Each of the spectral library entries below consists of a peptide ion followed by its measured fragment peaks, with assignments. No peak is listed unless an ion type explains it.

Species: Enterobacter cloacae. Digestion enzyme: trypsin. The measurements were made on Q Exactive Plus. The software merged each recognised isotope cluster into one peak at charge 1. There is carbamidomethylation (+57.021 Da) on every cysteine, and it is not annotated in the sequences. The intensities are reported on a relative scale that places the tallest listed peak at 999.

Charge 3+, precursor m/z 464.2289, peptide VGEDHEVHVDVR
```text
1291.607; 806 (y11)
1105.541; 87 (y9)
990.517; 177 (y8)
853.453; 171 (y7)
724.414; 224 (y6)
667.265; 126 (b6)
625.344; 310 (y5)
488.285; 97 (y4)
389.216; 77 (y3)
274.188; 999 (y2)
175.119; 196 (y1)
157.098; 103 (b2)
129.103; 507 (a2)
110.072; 403 (imm H)
102.056; 80 (imm E)
```
Conf.: almost certain